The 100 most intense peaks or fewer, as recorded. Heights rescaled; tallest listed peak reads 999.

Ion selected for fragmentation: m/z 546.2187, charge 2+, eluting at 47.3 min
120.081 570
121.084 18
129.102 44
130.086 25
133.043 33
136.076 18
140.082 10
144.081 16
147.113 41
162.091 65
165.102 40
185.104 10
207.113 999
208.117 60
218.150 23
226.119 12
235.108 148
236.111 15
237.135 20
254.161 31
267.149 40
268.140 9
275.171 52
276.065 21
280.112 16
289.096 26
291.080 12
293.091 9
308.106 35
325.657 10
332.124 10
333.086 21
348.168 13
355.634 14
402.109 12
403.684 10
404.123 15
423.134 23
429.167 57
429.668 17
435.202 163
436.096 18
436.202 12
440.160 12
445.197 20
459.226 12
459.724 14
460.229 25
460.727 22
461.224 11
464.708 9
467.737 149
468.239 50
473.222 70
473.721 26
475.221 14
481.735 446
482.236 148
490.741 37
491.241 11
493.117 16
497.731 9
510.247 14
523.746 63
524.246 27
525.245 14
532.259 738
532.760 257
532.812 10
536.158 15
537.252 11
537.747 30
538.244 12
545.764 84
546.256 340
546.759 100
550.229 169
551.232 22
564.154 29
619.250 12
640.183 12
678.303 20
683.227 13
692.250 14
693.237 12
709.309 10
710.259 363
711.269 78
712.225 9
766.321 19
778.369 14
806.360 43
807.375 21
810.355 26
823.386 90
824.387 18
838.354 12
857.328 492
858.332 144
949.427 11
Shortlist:
* SFFC[Carbamidomethyl]DC[Carbamidomethyl]GAK, probability 0.99
Calculated mass: 1090.4212 Da
Explained intensity: 52%
Backbone bonds with an ion: 7 of 8
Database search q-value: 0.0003
Measured neutral mass: 1090.423 Da
Peptide ends: one end was not made by the enzyme
Order taken from the database: S1-F2
Identified fragments: 120.081: Imm-F; 121.084: Imm-F isotope; 129.102: y1-H2O; 130.086: y1-NH3; 133.043: Imm-C(cam); 147.113: y1; 207.113: a2; 208.117: a2 isotope; 218.150: y2; 235.108: b2; 236.111: b2 isotope; 275.171: y3; 276.065: C[Carbamidomethyl]D internal; 280.112: FC[Carbamidomethyl]-CO internal; 289.096: C[Carbamidomethyl]GA internal; 308.106: FC[Carbamidomethyl] internal; 333.086: DC[Carbamidomethyl]G internal; 355.634: y6^2+; 404.123: DC[Carbamidomethyl]GA internal; 423.134: FC[Carbamidomethyl]D internal; 429.167: y7^2+; 429.668: y7^2+ isotope; 435.202: y4; 436.096: C[Carbamidomethyl]DC[Carbamidomethyl] internal; 436.202: y4 isotope; 493.117: C[Carbamidomethyl]DC[Carbamidomethyl]G internal; 550.229: y5; 551.232: y5 isotope; 692.250: y6-H2O; 693.237: y6-NH3; 710.259: y6; 711.269: y6 isotope; 857.328: y7; 858.332: y7 isotope

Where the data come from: The enzyme used for digestion was trypsin. Mass spectrometer Orbitrap Exploris 480, fragmentation HCD.